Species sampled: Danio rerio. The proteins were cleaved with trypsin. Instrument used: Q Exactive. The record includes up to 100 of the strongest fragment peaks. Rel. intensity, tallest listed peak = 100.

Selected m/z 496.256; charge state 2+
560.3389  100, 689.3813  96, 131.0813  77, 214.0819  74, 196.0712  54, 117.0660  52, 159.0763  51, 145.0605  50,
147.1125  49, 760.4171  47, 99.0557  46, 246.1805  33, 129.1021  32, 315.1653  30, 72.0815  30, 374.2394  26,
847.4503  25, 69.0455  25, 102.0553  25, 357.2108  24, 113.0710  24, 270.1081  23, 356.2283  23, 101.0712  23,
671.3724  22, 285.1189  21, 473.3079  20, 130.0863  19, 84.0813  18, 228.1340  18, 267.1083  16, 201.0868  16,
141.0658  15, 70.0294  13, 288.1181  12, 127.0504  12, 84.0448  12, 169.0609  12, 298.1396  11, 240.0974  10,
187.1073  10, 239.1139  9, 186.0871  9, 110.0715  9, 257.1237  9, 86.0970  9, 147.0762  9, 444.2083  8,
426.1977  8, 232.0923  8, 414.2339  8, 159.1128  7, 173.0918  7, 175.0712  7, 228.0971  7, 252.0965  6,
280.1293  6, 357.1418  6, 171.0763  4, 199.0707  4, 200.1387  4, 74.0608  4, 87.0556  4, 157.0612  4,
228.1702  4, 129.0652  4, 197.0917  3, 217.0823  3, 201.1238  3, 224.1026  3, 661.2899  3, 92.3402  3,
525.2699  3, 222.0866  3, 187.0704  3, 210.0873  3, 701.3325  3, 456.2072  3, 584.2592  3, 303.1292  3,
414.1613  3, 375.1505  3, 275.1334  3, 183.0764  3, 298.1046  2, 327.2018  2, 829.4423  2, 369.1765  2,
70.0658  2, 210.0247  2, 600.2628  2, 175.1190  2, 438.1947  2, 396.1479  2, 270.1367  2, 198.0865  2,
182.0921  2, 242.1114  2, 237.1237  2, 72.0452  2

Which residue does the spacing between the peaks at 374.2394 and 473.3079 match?
With a residue mass of 99.0684, valine (V) matches the gap of 99.0685.

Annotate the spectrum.
immonium V (72.08); immonium E-H2O (84.04); immonium K-NH3 (84.08); immonium Q (101.07); immonium E (102.06); a2 (117.07); b2-H2O (127.05); y1-H2O (129.10); y1-NH3 (130.09); int SA-CO (131.08); int SA-H2O (141.07); b2 (145.06); int SS-CO (147.08); y1 (147.11); int SS-H2O (157.06); int SA (159.08); int SV-CO (159.11); int AE-CO (173.09); int SS (175.07); int AE-H2O (183.08); int SV (187.11); int ES-H2O (199.07); int VQ-CO (200.14); int AE (201.09); b3-H2O (214.08); int ES (217.08); int VQ (228.13); y2-H2O (228.17); b3 (232.09); y2 (246.18); int SAE-H2O (270.11); a4 (275.13); b4-H2O (285.12); int SAE (288.12); b4 (303.13); int SVQ (315.17); int VQV (327.20); y3-H2O (356.23); y3-NH3 (357.21); y3 (374.24); int SSAE (375.15); b5-H2O (414.16); int SVQV (414.23); int ESVQ (444.21); y4 (473.31); y5 (560.34); b7-H2O (600.26); y6-H2O (671.37); y6 (689.38); y7 (760.42); y8-H2O (829.44); y8 (847.45)

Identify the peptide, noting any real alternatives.
GSSAESVQVK [almost certain, 99%]

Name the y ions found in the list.
y1, y2, y3, y4, y5, y6, y7 and y8.